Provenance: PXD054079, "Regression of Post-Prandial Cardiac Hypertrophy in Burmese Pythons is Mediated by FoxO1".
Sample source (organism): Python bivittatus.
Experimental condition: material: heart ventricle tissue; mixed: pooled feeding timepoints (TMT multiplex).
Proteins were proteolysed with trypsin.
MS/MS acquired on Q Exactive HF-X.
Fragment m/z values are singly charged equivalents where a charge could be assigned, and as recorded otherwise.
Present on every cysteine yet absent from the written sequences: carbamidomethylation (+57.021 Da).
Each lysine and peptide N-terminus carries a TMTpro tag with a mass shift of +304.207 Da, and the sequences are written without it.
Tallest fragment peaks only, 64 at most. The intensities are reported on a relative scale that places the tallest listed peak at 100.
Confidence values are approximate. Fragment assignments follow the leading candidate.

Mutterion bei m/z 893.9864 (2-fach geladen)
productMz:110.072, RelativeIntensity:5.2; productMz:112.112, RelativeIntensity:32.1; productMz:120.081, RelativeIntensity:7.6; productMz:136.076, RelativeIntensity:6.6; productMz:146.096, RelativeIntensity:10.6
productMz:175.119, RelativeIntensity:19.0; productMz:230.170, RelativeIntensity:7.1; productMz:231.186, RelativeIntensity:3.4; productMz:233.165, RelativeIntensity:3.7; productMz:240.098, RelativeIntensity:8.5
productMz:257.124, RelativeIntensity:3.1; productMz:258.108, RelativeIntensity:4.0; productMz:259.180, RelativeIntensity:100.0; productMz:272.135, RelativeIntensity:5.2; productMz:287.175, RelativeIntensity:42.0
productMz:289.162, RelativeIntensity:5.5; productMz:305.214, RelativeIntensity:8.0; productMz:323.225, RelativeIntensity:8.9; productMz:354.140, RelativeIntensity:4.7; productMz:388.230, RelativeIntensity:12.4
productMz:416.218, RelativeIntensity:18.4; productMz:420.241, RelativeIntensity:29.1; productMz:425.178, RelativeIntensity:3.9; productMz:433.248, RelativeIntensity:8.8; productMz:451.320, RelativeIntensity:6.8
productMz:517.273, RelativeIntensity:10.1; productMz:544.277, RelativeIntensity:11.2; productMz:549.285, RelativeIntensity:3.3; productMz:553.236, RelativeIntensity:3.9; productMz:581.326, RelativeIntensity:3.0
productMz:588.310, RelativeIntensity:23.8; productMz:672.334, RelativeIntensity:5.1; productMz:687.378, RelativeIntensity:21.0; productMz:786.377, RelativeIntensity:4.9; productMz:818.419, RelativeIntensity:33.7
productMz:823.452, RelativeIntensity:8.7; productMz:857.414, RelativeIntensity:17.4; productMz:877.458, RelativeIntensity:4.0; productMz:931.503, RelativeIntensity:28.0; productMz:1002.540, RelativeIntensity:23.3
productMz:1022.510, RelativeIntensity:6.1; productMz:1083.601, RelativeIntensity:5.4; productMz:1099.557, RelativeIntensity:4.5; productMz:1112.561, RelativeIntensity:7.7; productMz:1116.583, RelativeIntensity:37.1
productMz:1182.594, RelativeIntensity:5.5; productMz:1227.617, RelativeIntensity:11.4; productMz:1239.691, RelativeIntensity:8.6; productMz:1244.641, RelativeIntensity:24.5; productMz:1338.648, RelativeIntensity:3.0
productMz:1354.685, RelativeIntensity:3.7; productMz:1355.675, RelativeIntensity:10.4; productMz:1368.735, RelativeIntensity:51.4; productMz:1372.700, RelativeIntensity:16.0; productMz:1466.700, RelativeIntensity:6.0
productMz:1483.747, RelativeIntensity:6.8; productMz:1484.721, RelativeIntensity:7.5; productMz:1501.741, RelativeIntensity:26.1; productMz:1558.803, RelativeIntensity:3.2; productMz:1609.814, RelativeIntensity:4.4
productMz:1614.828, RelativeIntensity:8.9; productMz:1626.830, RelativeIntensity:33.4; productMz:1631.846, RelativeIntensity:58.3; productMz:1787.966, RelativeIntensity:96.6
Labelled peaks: imm F (120.081), imm Y (136.076), y1 (175.119), whole tag (305.214), b1 (420.241), b2 (549.285), b6 (877.458), b7-H2O (1022.510), b9 (1182.594)
Top hit: N[Deamidated]EGVATYAAAVLFR
ID confidence: 40%
Observed mass: 1785.958 Da